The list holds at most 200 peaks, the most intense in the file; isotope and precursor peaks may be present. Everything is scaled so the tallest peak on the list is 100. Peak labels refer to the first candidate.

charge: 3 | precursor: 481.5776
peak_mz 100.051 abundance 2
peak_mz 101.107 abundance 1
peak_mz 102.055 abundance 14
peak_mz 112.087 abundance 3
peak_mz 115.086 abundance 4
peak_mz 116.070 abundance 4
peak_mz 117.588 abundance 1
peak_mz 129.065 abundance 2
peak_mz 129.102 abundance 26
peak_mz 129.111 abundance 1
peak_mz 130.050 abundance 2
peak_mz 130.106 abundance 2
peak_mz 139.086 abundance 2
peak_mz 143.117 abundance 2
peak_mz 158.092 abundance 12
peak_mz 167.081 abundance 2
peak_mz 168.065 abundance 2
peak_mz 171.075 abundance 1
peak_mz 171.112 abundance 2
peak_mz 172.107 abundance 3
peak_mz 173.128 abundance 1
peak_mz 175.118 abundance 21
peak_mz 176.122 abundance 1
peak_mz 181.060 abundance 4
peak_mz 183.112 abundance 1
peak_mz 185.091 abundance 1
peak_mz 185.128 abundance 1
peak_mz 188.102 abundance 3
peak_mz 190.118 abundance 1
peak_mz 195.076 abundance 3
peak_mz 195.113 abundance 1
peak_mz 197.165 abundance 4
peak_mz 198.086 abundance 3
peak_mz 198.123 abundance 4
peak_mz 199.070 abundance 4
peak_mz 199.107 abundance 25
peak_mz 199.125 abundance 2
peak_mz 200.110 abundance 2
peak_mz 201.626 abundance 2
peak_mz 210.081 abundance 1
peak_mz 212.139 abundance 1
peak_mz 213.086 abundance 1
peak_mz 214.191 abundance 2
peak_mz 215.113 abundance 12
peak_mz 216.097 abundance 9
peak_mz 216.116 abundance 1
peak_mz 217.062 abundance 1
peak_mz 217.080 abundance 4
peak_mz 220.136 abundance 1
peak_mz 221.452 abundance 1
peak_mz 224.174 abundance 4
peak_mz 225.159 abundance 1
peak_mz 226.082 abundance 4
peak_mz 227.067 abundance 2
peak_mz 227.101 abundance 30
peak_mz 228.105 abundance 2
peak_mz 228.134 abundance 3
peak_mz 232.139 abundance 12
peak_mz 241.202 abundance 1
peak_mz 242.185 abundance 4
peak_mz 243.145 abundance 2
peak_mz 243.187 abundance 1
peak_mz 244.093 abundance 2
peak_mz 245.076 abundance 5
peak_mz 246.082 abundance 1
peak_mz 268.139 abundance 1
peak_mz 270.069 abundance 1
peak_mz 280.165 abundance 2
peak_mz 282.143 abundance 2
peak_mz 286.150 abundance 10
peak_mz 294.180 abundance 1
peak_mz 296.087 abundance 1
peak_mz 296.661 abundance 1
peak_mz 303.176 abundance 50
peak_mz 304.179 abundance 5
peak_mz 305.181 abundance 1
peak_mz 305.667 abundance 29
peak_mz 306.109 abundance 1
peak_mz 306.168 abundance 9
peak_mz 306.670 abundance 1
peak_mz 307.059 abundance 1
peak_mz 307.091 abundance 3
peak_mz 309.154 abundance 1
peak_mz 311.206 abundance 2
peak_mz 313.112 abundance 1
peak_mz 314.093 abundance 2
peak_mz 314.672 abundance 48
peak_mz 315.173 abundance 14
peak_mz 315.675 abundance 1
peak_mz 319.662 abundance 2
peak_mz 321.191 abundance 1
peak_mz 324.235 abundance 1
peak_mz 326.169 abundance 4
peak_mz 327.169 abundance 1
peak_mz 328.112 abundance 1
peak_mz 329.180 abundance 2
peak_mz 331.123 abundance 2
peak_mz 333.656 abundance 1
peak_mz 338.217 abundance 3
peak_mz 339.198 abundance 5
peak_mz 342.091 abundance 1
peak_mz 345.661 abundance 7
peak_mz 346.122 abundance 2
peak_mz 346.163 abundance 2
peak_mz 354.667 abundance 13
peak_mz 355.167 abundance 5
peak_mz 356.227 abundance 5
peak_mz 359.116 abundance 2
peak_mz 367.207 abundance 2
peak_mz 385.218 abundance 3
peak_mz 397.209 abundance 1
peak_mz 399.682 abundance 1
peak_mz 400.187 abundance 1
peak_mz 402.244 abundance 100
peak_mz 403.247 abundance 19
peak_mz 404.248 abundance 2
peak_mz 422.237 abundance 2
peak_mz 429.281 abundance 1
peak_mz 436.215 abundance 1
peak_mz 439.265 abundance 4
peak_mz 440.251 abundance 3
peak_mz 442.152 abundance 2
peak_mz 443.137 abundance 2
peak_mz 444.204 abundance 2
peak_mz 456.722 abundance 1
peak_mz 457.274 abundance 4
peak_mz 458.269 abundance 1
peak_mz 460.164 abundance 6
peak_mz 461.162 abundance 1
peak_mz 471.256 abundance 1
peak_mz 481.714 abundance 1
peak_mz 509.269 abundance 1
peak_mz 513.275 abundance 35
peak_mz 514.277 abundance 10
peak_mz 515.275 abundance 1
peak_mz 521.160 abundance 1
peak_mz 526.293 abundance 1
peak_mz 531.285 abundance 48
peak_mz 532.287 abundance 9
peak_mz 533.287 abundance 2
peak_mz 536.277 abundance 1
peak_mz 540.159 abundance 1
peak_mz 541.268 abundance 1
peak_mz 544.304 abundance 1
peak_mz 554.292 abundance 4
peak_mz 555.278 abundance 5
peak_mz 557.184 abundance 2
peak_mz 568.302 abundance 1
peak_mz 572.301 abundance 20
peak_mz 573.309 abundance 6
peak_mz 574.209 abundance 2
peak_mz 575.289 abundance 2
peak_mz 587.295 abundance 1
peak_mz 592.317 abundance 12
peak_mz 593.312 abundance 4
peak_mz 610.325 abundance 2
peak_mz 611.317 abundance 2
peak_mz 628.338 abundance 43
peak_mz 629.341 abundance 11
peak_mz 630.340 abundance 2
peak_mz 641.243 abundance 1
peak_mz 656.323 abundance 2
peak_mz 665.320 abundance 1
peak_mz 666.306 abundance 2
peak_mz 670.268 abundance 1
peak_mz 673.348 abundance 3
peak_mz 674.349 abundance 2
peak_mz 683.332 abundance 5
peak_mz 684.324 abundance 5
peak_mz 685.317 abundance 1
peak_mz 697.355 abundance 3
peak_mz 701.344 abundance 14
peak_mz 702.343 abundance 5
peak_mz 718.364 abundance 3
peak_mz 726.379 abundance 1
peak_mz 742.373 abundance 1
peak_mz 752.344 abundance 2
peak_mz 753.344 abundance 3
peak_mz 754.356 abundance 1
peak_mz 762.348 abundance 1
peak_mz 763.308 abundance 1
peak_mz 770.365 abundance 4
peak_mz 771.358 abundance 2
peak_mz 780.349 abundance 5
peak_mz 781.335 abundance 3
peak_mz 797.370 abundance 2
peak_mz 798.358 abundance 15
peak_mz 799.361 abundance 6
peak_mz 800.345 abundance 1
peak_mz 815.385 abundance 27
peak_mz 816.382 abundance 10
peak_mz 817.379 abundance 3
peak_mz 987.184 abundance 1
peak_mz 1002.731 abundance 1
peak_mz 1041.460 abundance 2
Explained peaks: 175.118 y(1) +R, 232.139 y(2) +G, 303.176 y(3) +A, 402.244 y(4) +V, 201.626 y(4)^2+, 531.285 y(5) +E, 628.338 y(6) +P, 314.672 y(6)^2+, 742.373 y(7) +N, 436.215 y(8)^2+ +E, 242.185 b(2) +KL, 356.227 b(3) +N, 457.274 b(4) +T, 572.301 b(5) +D, 701.344 b(6) +E, 815.385 b(7) +N, 456.722 b(8)^2+ +P, 158.092 y(1)-NH3, 215.113 y(2)-NH3, 286.150 y(3)-NH3, 385.218 y(4)-NH3, 513.275 y(5)-H2O, 610.325 y(6)-H2O, 611.317 y(6)-NH3, 305.667 y(6)-H2O^2+, 224.174 b(2)-H2O, 225.159 b(2)-NH3, 338.217 b(3)-H2O, 339.198 b(3)-NH3, 439.265 b(4)-H2O, 440.251 b(4)-NH3, 220.136 b(4)-H2O^2+, 554.292 b(5)-H2O, 555.278 b(5)-NH3, 683.332 b(6)-H2O, 797.370 b(7)-H2O, 798.358 b(7)-NH3, 399.682 b(7)-NH3^2+, 101.107 a(1), 214.191 a(2), 429.281 a(4), 544.304 a(5), 673.348 a(6), 129.065 int. AG, 143.117 int. VA-CO, 171.112 int. VA, 188.102 int. NT-CO, 198.086 int. NT-H2O, 199.070 int. TD-H2O, 199.107 int. PE-CO, 216.097 int. NT, 217.080 int. TD, 226.082 int. EN-H2O, 227.067 int. DE-H2O, 227.101 int. PE, 228.134 int. LN, 244.093 int. EN, 245.076 int. DE, 313.112 int. NTD-H2O, 326.169 int. PEV, 328.112 int. TDE-H2O, 329.180 int. LNT, 331.123 int. NTD, 346.122 int. TDE, 359.116 int. DEN, 397.209 int. PEVA, 444.204 int. LNTD, 460.164 int. NTDE, 102.055 imm E, 112.087 imm R-NH3, 129.111 imm R, 176.122 y(1) M+1, 200.110 int. PE-CO M+1, 216.116 y(2)-NH3 M+1, 228.105 int. PE M+1, 243.187 b(2) M+1, 246.082 int. DE M+1, 304.179 y(3) M+1, 305.181 y(3) M+2, 306.168 y(6)-H2O^2+ M+1, 306.670 y(6)-H2O^2+ M+2, 315.173 y(6)^2+ M+1, 315.675 y(6)^2+ M+2, 400.187 b(7)-NH3^2+ M+1, 403.247 y(4) M+1, 404.248 y(4) M+2, 514.277 y(5)-H2O M+1, 515.275 y(5)-H2O M+2, 532.287 y(5) M+1, 533.287 y(5) M+2, 573.309 b(5) M+1, 629.341 y(6) M+1, 630.340 y(6) M+2, 674.349 a(6) M+1, 702.343 b(6) M+1, 799.361 b(7)-NH3 M+1, 816.382 b(7) M+1, 817.379 b(7) M+2
Proposed sequence: KLNTDENPEVAGR
How sure: high
Runners-up: none
PTMs: none
Monoisotopic mass: 1441.7161 Da
Share of listed intensity explained: 79%
Cleavages seen: 11 of 12
Protein: Thioredoxin (trxA, A0A0K2GBA9)
Organism: Nitrospira moscoviensis
Measured neutral mass: 1441.711 Da
Order not fixed by the main ion series: K1-L2

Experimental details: The sample originates from Nitrospira moscoviensis. Sample conditions: run type: fraction series; strain: M-1; genome: NZ_CP011801.1; material: cells; medium: NOB mineral salts medium with nitrite; setting: membrane bioreactor, steady state; extract: soluble protein fraction, high pH reversed-phase fractionated; fraction: high pH fraction 1. Proteins were cut into peptides with trypsin. Measured on Q Exactive.